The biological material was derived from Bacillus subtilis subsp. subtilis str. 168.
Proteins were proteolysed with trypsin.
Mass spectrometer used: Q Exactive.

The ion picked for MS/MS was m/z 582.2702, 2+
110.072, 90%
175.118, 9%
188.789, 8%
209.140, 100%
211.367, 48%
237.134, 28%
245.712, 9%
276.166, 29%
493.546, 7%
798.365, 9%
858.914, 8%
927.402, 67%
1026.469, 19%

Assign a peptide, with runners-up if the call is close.
HVEYETETR
Match confidence: 99%
Alternatives: none in contention

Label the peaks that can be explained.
[(175.118, "y1"), (276.166, "y2"), (798.365, "y6"), (927.402, "y7"), (1026.469, "y8"), (237.134, "b2"), (209.140, "a2"), (110.072, "immonium H")]

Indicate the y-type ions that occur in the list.
y1, y2, y6, y7 and y8.

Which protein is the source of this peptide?
Elongation factor Tu (tuf, P33166), residues 68 to 76.

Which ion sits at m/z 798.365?
That's y6 at m/z 798.365, in other words the last 6 residues (YETETR), charge 1+.